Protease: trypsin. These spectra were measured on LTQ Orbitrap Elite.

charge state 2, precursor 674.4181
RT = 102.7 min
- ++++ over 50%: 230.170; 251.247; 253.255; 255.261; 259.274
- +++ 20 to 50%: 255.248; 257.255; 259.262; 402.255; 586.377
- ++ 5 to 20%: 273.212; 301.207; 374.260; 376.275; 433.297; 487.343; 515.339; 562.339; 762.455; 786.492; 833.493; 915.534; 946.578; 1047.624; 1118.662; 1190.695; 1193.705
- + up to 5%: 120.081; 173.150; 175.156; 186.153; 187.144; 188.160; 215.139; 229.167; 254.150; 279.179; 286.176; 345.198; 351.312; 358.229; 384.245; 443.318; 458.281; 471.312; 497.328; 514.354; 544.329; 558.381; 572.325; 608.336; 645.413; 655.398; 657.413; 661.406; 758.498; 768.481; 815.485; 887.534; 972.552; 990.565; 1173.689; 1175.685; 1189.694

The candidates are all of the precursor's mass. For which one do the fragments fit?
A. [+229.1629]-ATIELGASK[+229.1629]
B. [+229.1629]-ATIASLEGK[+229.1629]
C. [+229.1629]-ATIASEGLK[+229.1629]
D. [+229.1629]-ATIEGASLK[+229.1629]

B, peptide [+229.1629]-ATIASLEGK[+229.1629].

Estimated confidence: 0.99
Marked peaks: 230.17 tag ion | 273.21 a1 | 286.18 TIA internal | 301.21 b1 | 374.26 a2 | 376.28 y1 | 384.25 b2-H2O | 402.26 b2 | 433.30 y2 | 487.34 a3 | 497.33 b3-H2O | 515.34 b3 | 544.33 y3-H2O | 558.38 a4 | 562.34 y3 | 586.38 b4 | 655.40 b5-H2O | 657.41 y4-H2O | 758.50 a6 | 762.46 y5 | 768.48 b6-H2O | 786.49 b6 | 815.49 y6-H2O | 833.49 y6 | 887.53 a7 | 915.53 b7 | 946.58 y7 | 972.55 b8 | 1047.62 y8